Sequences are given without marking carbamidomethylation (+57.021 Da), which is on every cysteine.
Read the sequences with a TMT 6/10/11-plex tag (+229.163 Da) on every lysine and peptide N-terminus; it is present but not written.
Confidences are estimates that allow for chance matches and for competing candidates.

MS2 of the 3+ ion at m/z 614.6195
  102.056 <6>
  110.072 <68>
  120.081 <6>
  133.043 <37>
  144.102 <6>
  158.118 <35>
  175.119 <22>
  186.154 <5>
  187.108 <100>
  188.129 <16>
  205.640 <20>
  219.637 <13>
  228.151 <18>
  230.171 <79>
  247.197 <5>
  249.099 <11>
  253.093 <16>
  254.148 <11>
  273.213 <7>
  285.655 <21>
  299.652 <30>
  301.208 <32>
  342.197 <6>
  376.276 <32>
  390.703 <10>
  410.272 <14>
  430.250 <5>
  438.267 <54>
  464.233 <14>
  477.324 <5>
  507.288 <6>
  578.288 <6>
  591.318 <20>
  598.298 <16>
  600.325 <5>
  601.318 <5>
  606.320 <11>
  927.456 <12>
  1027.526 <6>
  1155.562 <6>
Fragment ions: y2 187.108, b1 301.208, b2 438.267, b2 2+ 219.637, b3 598.298, b3 2+ 299.652, b6 927.456, b6 2+ 464.233, b8 1155.562, b8 2+ 578.288, b5-H2O 2+ 390.703, a1 273.213, a2 410.272, int HD 253.093, imm. E 102.056, imm. H 110.072, imm. C(cam) 133.043, whole tag 230.171
Peptide: AHCLSEVEHDTM(ox)PA (low, 50%)

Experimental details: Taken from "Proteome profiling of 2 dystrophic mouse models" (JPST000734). Organism: Mus musculus. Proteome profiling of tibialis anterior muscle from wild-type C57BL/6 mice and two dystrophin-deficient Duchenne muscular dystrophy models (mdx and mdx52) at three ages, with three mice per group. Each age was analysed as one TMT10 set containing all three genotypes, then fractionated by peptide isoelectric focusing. Sample conditions: strain: C57BL/6 background; material: tibialis anterior muscle; health: mixed: healthy and Duchenne muscular dystrophy models; time: 80 weeks of age; multiplexed genotypes: wild type, mdx, mdx52 (3 mice each); fraction: IEF fraction 60. Protease used: trypsin. Tandem mass spectra were obtained on Q Exactive by means of HCD fragmentation.